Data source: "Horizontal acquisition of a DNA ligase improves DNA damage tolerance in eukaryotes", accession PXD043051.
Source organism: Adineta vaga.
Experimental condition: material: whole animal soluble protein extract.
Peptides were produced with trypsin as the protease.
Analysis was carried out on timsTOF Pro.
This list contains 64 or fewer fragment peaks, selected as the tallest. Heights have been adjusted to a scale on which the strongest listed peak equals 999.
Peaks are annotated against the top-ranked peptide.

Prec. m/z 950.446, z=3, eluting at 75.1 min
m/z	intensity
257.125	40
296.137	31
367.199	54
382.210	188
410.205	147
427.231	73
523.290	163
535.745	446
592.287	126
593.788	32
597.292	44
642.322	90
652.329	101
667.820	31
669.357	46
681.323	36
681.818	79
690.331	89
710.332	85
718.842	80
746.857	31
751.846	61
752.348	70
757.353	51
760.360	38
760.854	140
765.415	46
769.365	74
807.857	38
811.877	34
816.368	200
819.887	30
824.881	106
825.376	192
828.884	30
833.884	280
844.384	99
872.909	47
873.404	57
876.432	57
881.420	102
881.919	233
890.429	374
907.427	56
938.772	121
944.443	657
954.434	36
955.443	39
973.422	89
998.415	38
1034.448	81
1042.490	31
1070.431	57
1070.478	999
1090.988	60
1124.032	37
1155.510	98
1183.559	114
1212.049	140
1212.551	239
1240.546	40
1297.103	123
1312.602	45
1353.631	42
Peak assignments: 367.199 (y3 +GYK) | 642.322 (y5 +FQ) | 757.353 (y6 +D) | 844.384 (y7 +S) | 973.422 (y8 +E) | 1070.478 (y9 +P) | 535.745 (y9^2) | 1183.559 (y10 +L) | 592.287 (y10^2) | 1312.602 (y11 +E) | 828.884 (y14^2 +WGT) | 954.434 (y16^2 +HN) | 1034.448 (y17^2 +C[+57.0215]) | 1090.988 (y18^2 +L) | 1155.510 (y19^2 +E) | 1212.049 (y20^2 +L) | 1297.103 (y22^2 +GI) | 257.125 (b2 +QQ) | 427.231 (b4 +GI) | 669.357 (b6 +LE) | 597.292 (b10^2) | 690.331 (b11^2 +W) | 718.842 (b12^2 +G) | 769.365 (b13^2 +T) | 833.884 (b14^2 +E) | 890.429 (b15^2 +L) | 296.137 (b3-H2O) | 410.205 (b4-NH3) | 523.290 (b5-NH3) | 652.329 (b6-NH3) | 765.415 (b7-NH3) | 681.323 (b11-H2O^2) | 681.818 (b11-NH3^2) | 710.332 (b12-NH3^2) | 760.360 (b13-H2O^2) | 760.854 (b13-NH3^2) | 824.881 (b14-H2O^2) | 825.376 (b14-NH3^2) | 881.420 (b15-H2O^2) | 881.919 (b15-NH3^2) | 944.443 (prec-H2O^3) | 1212.551 (y20^2 isotope)
Likeliest peptide: QQGILELC[+57.0215]HNWGTELPESDFQGYK
Est. probability: 0.99
Chemical formula: C126H185N33O41S
Calculated monoisotopic mass: 2848.3126 Da
Explained intensity: 82%
Bonds covered: 17 of 23
Observed mass: 2848.316 Da
Specificity: one end was not made by the enzyme
Residues whose order the peaks leave open: G3-I4, H9-N10, F20-Q21, G22-K24